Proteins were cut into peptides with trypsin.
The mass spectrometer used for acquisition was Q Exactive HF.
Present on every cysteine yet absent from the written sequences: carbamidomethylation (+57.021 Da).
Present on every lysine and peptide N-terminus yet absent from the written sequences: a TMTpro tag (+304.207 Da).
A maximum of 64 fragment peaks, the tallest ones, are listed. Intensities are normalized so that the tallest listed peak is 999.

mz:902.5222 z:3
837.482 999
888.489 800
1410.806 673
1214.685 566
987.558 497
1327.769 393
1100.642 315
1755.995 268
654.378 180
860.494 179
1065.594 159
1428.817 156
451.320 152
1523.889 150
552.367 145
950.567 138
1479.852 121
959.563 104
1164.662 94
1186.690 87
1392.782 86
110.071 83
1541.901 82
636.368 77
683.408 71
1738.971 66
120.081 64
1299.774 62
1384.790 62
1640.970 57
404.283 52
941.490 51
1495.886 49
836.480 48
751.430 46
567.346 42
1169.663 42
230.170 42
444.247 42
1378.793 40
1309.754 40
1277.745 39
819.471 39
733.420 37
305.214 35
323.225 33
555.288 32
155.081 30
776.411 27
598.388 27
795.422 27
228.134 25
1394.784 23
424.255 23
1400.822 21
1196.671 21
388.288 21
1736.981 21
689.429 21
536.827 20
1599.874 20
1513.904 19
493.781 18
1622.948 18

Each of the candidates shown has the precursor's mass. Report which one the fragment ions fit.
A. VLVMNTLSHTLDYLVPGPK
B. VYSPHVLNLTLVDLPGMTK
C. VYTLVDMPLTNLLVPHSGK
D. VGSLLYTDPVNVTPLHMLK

It is B, VYSPHVLNLTLVDLPGMTK. Matched b and y ions per candidate: 2 for A, 22 for B, 3 for C and 2 for D.

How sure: firm, 99%
Identified fragments:
ion	m/z
imm(H)	110.071
internal-PG	155.081
internal-LN	228.134
cleaved tag	305.214
b1	404.283
y1	451.320
y2	552.367
b2	567.346
b3-H2O	636.368
b3	654.378
y3	683.408
b4-H2O	733.420
b4	751.430
y5-H2O	819.471
y5	837.482
a5	860.494
b5	888.489
y6	950.567
a6	959.563
b6	987.558
y7	1065.594
b7	1100.642
y8	1164.662
a8	1186.690
b8-H2O	1196.671
b8	1214.685
y9	1277.745
a9	1299.774
b9-H2O	1309.754
b9	1327.769
y10	1378.793
a10	1400.822
b10-H2O	1410.806
b10	1428.817
a11	1513.904
b11-H2O	1523.889
b11	1541.901
b12-H2O	1622.948
b12	1640.970
b13-NH3	1738.971
b13	1755.995